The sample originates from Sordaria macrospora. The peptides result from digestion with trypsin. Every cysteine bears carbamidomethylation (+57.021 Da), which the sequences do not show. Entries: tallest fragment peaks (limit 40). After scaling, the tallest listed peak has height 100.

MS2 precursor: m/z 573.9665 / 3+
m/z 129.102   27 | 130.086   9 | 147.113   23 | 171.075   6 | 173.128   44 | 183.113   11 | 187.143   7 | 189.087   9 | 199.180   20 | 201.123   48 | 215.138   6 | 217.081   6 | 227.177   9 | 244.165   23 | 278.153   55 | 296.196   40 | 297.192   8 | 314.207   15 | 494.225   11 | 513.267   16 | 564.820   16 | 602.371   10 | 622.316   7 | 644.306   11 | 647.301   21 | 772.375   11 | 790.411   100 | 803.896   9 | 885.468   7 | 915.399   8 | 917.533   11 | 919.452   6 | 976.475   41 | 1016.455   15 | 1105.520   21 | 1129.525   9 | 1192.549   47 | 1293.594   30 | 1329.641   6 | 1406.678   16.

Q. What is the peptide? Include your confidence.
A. ISLLTSEGEPAKTDMK, 0.99

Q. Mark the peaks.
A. 790.411 is y7; 278.153 is y2; 201.123 is b2; 1192.549 is y11; 173.128 is a2; 976.475 is y9; 296.196 is b3-18; 1293.594 is y12; 129.102 is y1-18; 147.113 is y1; 1105.520 is y10; 647.301 is y12^2+; 513.267 is int PAKTD; 1406.678 is y13; 314.207 is b3; 644.306 is int PAKTDM; 494.225 is y4; 183.113 is b2-18; 189.087 is int TS; 803.896 is y15^2+; 130.086 is y1-17; 297.192 is int PAK; 622.316 is y5; 187.143 is int LT-28; 215.138 is int LT; 919.452 is y8; 171.075 is int TS-18; 217.081 is int SE

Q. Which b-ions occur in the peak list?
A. b2 and b3.

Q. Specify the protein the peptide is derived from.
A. Mannose-1-phosphate guanyltransferase (SMACR_08304, A0A8S8ZQ17), residues 442 to 457.

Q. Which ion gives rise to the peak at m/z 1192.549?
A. The signal at m/z 1192.549 is annotated y11: the last 11 residues (SEGEPAKTDMK), charge 1+.

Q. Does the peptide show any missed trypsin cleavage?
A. The chain stayed uncut after K12, which makes 1.